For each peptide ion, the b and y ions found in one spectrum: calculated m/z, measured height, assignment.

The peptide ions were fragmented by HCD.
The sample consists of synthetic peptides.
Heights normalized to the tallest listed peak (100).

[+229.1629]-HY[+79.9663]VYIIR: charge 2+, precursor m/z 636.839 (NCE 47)
175.119:100% y1;
288.203:24% y2;
367.229:65% b1;
401.287:9% y3;
564.350:7% y4;
610.259:39% b2;
663.419:5% y5;
709.327:26% b3;
872.391:10% b4;
906.448:4% y6

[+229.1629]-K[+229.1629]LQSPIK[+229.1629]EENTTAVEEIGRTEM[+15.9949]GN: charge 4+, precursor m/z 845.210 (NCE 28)
133.061:10% y1;
190.082:9% y2;
294.218:3% b1++;
337.118:8% y3;
350.760:5% b2++;
414.789:26% b3++;
447.211:5% y8++;
458.305:20% b4++;
466.160:3% y4;
538.018:6% b8+++;
567.208:5% y5;
576.253:3% y10++;
581.032:20% b9+++;
619.047:9% b10+++;
652.729:21% b11+++;
686.412:55% b12+++;
710.091:100% b13+++;
723.309:9% y6;
743.114:88% b14+++;
780.331:44% y7;
786.128:73% b15+++;
866.837:20% b17+++;
871.045:5% b9++;
885.844:12% b18+++;
893.415:21% y8;
928.066:5% b10++;
937.878:8% b19+++;
971.560:4% b20+++;
978.590:5% b11++;
1014.574:11% b21+++;
1022.457:16% y9;
1029.114:5% b12++;
1063.586:12% b22+++;
1064.633:15% b13++;
1082.593:4% b23+++;
1114.167:11% b14++;
1151.500:21% y10;
1178.688:5% b15++;
1243.209:6% b16++;
1250.568:9% y11;
1321.605:5% y12

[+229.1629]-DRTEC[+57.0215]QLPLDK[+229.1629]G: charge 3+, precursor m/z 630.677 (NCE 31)
251.153:2% b2++;
301.677:2% b3++;
345.197:3% b1;
366.198:9% b4++;
379.734:28% y5++;
433.297:37% y2;
436.276:2% y6++;
446.213:7% b5++;
501.298:1% b2;
510.243:57% b6++;
548.324:21% y3;
566.785:76% b7++;
602.346:2% b3;
615.311:11% b8++;
661.408:16% y4;
671.853:9% b9++;
729.366:44% b10++;
731.389:2% b4;
758.461:100% y5;
773.416:5% y11++;
871.545:7% y6;
891.419:1% b5;
1019.478:9% b6;
1132.562:16% b7;
1159.634:2% y8;
1457.726:2% b10

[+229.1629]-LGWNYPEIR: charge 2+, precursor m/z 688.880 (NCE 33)
175.119:37% y1;
288.203:100% y2;
343.254:28% b1;
400.276:13% b2;
514.298:12% y4;
586.355:11% b3;
677.362:9% y5;
700.398:40% b4;
791.405:9% y6;
863.461:38% b5;
960.514:2% b6;
977.484:6% y7;
1034.505:33% y8;
1089.557:49% b7;
1202.641:10% b8

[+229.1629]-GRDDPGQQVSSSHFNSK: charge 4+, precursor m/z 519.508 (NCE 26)
147.113:8% y1;
234.145:4% y2;
279.664:5% b3++;
316.661:5% y5++;
337.177:100% b4++;
348.188:6% y3;
360.177:2% y6++;
385.703:3% b5++;
403.693:2% y7++;
414.214:16% b6++;
447.209:4% y8++;
478.243:38% b7++;
495.256:12% y4;
496.743:2% y9++;
527.592:4% b13+++;
542.273:54% b8++;
591.807:7% b9++;
614.629:5% b15+++;
632.315:11% y5;
635.323:6% b10++;
673.347:14% b4;
678.839:5% b11++;
701.839:12% y13++;
719.347:8% y6;
722.355:12% b12++;
759.353:5% y14++;
790.884:2% b13++;
806.379:12% y7;
893.411:27% y8;
955.479:2% b7;
992.480:5% y9;
1120.538:2% y10

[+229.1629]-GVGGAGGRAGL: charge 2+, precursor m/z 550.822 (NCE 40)
132.102:54% y1;
189.123:76% y2;
260.160:24% y3;
287.192:100% b1;
386.260:68% b2;
421.246:54% b8++;
443.282:48% b3;
485.275:12% b10++;
500.303:58% b4;
530.305:20% y6;
571.340:69% b5;
601.342:7% y7;
628.362:49% b6;
658.363:15% y8;
685.383:44% b7;
715.385:65% y9;
814.453:16% y10

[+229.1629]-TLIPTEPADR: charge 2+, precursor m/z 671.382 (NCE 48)
175.119:94% y1;
290.146:6% y2;
331.218:100% b1;
361.183:2% y3;
444.302:90% b2;
458.236:62% y4;
557.386:37% b3;
587.278:2% y5;
688.326:2% y6;
755.486:2% b5;
785.379:13% y7;
884.529:1% b6;
898.463:2% y8;
1011.547:2% y9

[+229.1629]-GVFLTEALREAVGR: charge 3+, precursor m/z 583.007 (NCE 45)
175.119:46% y1;
232.140:18% y2;
287.192:26% b1;
331.209:8% y3;
344.198:6% y6++;
386.260:68% b2;
400.741:2% y7++;
402.246:32% y4;
436.259:23% y8++;
500.780:2% y9++;
531.289:31% y5;
533.328:100% b3;
551.304:3% y10++;
607.846:4% y11++;
608.866:6% b9++;
646.413:41% b4;
673.388:7% b10++;
681.380:8% y12++;
687.390:1% y6;
708.906:5% b11++;
730.915:3% y13++;
747.460:17% b5;
758.440:3% b12++;
786.951:4% b13++;
871.511:3% y8;
876.503:20% b6;
947.540:11% b7;
1000.553:1% y9;
1101.601:2% y10;
1214.685:2% y11;
1361.754:1% y12

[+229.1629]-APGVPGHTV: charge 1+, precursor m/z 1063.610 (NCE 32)
301.207:33% b1;
356.193:9% y3;
398.260:2% b2;
413.214:3% y4;
455.282:27% b3;
510.267:77% y5;
554.350:100% b4;
609.336:4% y6;
651.403:2% b5;
666.357:2% y7;
708.424:7% b6;
763.410:52% y8;
845.483:13% b7;
946.531:4% b8